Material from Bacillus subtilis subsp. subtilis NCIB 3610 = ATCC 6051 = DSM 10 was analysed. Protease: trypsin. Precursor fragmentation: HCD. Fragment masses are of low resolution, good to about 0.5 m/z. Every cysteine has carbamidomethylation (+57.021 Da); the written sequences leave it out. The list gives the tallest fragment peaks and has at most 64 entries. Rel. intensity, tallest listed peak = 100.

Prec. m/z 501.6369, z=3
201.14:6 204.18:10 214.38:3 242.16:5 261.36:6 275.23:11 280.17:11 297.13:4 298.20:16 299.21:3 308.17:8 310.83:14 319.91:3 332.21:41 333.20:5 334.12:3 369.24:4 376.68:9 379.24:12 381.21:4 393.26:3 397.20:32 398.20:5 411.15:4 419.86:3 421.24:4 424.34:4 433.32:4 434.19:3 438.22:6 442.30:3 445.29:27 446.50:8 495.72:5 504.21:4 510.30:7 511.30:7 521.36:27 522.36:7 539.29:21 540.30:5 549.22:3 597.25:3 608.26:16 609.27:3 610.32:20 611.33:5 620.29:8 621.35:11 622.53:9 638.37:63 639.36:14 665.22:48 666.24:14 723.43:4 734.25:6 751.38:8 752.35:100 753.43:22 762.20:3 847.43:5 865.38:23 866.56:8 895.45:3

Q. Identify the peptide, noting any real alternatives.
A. KIPVTVLSGYLGAGK
Probability correct: 99%

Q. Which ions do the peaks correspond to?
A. y8 = 752.35, b6 = 638.37, y7 = 665.22, y4 = 332.21, y5 = 445.29, y9 = 865.38, y8 13C = 753.43, b5 = 539.29, a6 = 610.32, y6 = 608.26, y7 13C = 666.24, b6 13C = 639.36, b6-NH3 = 621.35, y3 = 275.23, y2 = 204.18, y8^2+ or b7^2+ = 376.68, y9 13C = 866.56, b7 = 751.38, b4 = 438.22, b2 = 242.16, b5 13C = 540.30, y9^2+ = 433.32, b4-NH3 = 421.24, b8^2+ = 419.86, b9 = 895.45, y6 13C = 609.27